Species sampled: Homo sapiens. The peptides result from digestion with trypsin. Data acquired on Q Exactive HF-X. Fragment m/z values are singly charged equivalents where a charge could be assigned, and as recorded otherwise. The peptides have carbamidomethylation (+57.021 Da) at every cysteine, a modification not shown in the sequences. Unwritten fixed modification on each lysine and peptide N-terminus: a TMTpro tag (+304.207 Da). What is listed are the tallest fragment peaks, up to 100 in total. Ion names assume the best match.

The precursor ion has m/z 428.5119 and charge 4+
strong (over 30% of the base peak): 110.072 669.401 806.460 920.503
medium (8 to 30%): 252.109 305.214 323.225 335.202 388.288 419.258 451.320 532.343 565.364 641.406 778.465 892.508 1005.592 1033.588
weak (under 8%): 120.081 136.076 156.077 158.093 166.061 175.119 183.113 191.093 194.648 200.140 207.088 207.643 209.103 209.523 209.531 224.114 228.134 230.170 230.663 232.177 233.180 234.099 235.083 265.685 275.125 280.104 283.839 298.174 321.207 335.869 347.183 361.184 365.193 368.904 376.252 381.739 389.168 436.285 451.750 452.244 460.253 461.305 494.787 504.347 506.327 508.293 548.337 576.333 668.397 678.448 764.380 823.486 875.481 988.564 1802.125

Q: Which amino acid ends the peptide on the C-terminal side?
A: Lysine (K).

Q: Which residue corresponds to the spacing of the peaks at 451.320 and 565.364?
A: The gap is 114.044, which matches asparagine (N), residue mass 114.043.

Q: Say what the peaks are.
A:
y1 +K 451.320
y2 +N 565.364
y3 +L 678.448
b1 +N 419.258
b2 +L 532.343
b3 +H 669.401
b3²⁺ 335.202
b4 +H 806.460
b5 +N 920.503
b6 +L 1033.588
y2-NH3 548.337
b5-H2O²⁺ 451.750
b5-NH3²⁺ 452.244
b6-H2O²⁺ 508.293
a2 504.347
a3 641.406
a4 778.465
a5 892.508
a6 1005.592
internal NL-CO 200.140
internal HN-CO 224.114
internal NL 228.134
internal HN 252.109
internal HH 275.125
internal HNL 365.193
internal HHN 389.168
imm(H) 110.072
intact tag 305.214

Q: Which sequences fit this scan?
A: NLHHNLLNK
Confidence: 0.99

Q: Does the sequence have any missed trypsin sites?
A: No site was missed.

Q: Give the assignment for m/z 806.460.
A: The identity of the m/z 806.460 peak is b4: the first 4 residues (NLHH), charge 1+.

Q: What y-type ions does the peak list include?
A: y1, y2 and y3.

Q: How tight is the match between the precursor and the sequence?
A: Referenced to the computed m/z of 428.5119, the error is -0.1 ppm.